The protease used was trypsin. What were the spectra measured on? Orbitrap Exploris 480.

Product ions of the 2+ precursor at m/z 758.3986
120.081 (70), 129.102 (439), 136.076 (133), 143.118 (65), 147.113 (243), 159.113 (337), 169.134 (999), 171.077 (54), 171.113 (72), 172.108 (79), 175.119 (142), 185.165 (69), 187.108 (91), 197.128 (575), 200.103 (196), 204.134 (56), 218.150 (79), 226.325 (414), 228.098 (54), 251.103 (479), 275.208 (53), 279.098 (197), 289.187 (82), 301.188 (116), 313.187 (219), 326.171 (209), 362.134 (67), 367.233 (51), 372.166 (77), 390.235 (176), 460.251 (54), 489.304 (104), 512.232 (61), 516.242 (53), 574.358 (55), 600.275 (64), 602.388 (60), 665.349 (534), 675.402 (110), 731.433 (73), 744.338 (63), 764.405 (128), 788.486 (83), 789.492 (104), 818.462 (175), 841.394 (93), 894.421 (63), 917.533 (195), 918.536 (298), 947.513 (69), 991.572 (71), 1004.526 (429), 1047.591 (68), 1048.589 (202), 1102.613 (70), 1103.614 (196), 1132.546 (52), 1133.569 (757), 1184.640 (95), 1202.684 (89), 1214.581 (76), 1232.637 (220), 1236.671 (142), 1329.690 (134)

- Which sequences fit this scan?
  SVPVEGESELVTAAK, probability 99%

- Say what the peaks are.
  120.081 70 unassigned
129.102 439 y1-H2O
136.076 133 unassigned
143.118 65 unassigned
147.113 243 y1
159.113 337 a2
169.134 999 unassigned
171.077 54 unassigned
171.113 72 unassigned
172.108 79 unassigned
175.119 142 unassigned
185.165 69 unassigned
187.108 91 b2
197.128 575 unassigned
200.103 196 unassigned
204.134 56 unassigned
218.150 79 y2
226.325 414 unassigned
228.098 54 unassigned
251.103 479 unassigned
275.208 53 unassigned
279.098 197 unassigned
289.187 82 y3
301.188 116 unassigned
313.187 219 unassigned
326.171 209 internal-PVE
362.134 67 unassigned
367.233 51 unassigned
372.166 77 unassigned
390.235 176 y4
460.251 54 unassigned
489.304 104 y5
512.232 61 internal-PVEGE
516.242 53 unassigned
574.358 55 unassigned
600.275 64 unassigned
602.388 60 y6
665.349 534 y13^2
675.402 110 unassigned
731.433 73 y7
744.338 63 unassigned
764.405 128 unassigned
788.486 83 unassigned
789.492 104 unassigned
818.462 175 y8
841.394 93 unassigned
894.421 63 unassigned
917.533 195 unassigned
918.536 298 unassigned
947.513 69 y9
991.572 71 unassigned
1004.526 429 y10
1047.591 68 unassigned
1048.589 202 unassigned
1102.613 70 unassigned
1103.614 196 unassigned
1132.546 52 unassigned
1133.569 757 y11
1184.640 95 unassigned
1202.684 89 unassigned
1214.581 76 unassigned
1232.637 220 y12
1236.671 142 unassigned
1329.690 134 y13
Another precursor seems to contribute: DYTSGAMLTGELKK (2+, m/z 757.38): y2 275.208, b2 279.098, y5 574.358, y6 675.402, y7 788.486, y10 1047.591